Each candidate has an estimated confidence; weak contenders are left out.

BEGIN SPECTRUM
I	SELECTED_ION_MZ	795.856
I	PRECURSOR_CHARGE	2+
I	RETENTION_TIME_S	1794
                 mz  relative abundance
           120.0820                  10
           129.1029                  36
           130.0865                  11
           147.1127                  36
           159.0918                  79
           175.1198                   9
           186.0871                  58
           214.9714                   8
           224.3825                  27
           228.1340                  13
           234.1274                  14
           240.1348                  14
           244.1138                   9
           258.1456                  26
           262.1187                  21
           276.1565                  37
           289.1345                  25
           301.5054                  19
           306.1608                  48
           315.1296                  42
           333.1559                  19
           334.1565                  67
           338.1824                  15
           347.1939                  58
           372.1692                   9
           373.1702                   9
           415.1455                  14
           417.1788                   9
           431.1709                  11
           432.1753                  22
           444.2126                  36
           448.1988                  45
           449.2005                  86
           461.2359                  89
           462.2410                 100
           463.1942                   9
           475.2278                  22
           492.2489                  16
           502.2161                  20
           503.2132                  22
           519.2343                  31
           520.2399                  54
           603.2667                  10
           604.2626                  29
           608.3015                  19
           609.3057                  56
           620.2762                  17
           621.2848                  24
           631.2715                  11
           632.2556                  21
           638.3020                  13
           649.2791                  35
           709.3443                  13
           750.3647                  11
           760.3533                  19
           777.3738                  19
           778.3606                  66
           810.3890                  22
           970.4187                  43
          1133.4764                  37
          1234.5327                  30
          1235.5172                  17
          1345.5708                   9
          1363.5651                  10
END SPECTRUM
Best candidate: AGVETYC(+57.02)TAYHYR (0.90)
Modified residues: carbamidomethylation on C7; Calculated mass: 1589.6933 Da; Share of listed intensity explained: 14%; Bonds covered: 9 of 12
Annotated peaks: 175.1198 y1; 228.1340 b3; 338.1824 y2; 603.2667 b6-H2O; 621.2848 b6; 638.3020 y4; 709.3443 y5; 810.3890 y6; 970.4187 y7; 1133.4764 y8; 1234.5327 y9; 1235.5172 b11-H2O; 1345.5708 y10-H2O; 1363.5651 y10

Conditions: The biological source of the sample is Streptomyces peucetius subsp. caesius. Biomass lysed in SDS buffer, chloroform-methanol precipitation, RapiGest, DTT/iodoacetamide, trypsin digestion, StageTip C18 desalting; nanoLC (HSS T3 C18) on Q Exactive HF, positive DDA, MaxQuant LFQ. Enzymatic digestion was performed using trypsin. Acquisition: HCD on Q Exactive HF.